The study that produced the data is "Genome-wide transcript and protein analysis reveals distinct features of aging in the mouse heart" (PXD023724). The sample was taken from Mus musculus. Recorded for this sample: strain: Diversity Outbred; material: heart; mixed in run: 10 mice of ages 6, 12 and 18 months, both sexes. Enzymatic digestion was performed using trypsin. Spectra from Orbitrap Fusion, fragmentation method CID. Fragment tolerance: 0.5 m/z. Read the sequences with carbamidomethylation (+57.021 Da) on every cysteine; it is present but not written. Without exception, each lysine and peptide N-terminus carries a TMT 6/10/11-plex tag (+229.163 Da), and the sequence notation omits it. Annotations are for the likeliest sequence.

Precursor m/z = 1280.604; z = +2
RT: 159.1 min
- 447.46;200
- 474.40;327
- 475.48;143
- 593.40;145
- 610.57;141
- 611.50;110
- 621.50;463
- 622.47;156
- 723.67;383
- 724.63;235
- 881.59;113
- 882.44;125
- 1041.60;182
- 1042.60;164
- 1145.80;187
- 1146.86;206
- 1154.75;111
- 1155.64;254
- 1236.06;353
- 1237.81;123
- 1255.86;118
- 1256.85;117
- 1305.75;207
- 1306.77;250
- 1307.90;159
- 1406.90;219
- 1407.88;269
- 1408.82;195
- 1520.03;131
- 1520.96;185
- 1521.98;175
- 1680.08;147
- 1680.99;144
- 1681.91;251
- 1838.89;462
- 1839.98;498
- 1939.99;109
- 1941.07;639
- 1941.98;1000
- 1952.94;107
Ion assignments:
447.46	y2 +AK
610.57	y3 +Y
723.67	y4 +L
1145.80	y7 +FCD
1305.75	y8 +C
1406.90	y9 +T
1520.03	y10 +L
1680.08	y11 +C
1939.99	y13 +PY
474.40	b2 +DE
621.50	b3 +F
881.59	b5 +PY
1041.60	b6 +C
1154.75	b7 +L
1255.86	b8 +T
1237.81	b8-H2O
593.40	a3
475.48	b2 M+1
622.47	b3 M+1
724.63	y4 M+1
1256.85	b8 M+1
1680.99	y11 M+1
Match: DEFPYCLTCFCDLYAK - 99%
Calculated monoisotopic mass: 2559.1890 Da | Explained intensity: 43% | Bonds covered: 10 of 15 | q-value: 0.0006 | Neutral mass: 2559.193 Da | Residues the ladder does not order: D1-E2, P4-Y5, F10-D12, A15-K16